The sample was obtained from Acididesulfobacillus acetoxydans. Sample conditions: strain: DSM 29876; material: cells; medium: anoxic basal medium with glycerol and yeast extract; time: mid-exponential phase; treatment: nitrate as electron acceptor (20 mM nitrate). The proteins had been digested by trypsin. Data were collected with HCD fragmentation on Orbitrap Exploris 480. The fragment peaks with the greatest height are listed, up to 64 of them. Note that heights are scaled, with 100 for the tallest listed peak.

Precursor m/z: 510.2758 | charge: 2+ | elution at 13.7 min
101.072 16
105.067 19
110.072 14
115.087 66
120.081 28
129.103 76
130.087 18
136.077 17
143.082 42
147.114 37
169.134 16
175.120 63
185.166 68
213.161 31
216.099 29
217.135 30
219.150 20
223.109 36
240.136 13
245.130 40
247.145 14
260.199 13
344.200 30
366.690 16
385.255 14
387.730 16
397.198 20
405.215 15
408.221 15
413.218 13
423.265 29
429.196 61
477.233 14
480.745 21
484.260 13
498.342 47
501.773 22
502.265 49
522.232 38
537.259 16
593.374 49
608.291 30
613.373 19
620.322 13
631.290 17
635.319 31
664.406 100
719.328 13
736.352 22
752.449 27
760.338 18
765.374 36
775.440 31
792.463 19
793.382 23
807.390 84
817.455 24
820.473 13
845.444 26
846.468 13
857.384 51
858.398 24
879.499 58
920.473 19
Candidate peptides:
#1 VLAQAGMMAK	0.99
Modified residues: none
Calculated mass: 1018.5304 Da
Precursor error: +6.6 ppm
Share of listed intensity explained: 22%
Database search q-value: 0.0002
Protein match: Pyruvate ferredoxin/flavodoxin oxidoreductase protein (DEACI_0623, A0A8S0XV34)
Protein positions: 50-59
Species: Acididesulfobacillus acetoxydans
Precursor neutral mass: 1018.537 Da
Fragment assignments:
mz,ion
807.390,y8
129.103,y1-H2O
185.166,a2
147.114,y1
213.161,b2
608.291,y6
736.352,y7
920.473,y9
130.087,y1-NH3
537.259,y5
101.072,Imm-Q
719.328,y7-NH3
Probable second peptide in the scan: VPFVASAPEAM[+15.9949]HEK, 3+, precursor 510.26. Ions: b3 344.200, y3 413.218, y5 631.290, y6 760.338, y7 857.384